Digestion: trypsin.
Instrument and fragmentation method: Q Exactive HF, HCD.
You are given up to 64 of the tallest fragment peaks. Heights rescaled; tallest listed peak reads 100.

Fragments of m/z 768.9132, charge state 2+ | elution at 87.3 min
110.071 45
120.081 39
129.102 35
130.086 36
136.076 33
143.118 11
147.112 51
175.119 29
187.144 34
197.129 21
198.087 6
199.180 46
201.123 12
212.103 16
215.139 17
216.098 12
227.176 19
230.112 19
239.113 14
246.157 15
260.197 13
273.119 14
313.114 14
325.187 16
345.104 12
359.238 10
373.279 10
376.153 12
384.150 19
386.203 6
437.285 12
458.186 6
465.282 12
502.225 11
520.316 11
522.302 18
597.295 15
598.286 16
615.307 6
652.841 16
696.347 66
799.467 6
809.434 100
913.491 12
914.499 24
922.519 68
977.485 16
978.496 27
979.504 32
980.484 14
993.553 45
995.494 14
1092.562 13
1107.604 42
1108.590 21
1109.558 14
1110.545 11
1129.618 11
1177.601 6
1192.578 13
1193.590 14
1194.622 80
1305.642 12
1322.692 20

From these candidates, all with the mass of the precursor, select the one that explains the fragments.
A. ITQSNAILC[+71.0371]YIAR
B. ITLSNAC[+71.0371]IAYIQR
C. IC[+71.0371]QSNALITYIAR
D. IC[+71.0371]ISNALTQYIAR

Final answer: A, ITQSNAILC[+71.0371]YIAR.

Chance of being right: 99%
What each peak is:
- 136.076: imm Y
- 175.119: y1
- 187.144: a2
- 197.129: b2-H2O
- 198.087: internal QS-H2O
- 199.180: internal IL-CO
- 212.103: internal TQ-H2O
- 215.139: b2
- 216.098: internal QS
- 227.176: internal IL
- 230.112: internal TQ
- 246.157: y2
- 273.119: internal SNA
- 325.187: b3-H2O
- 359.238: y3
- 386.203: internal SNAI
- 522.302: y4
- 597.295: b6-H2O
- 598.286: b6-NH3
- 615.307: b6
- 652.841: y11-H2O++
- 696.347: y5
- 809.434: y6
- 922.519: y7
- 993.553: y8
- 1107.604: y9
- 1177.601: y10-NH3
- 1194.622: y10
- 1305.642: y11-NH3
- 1322.692: y11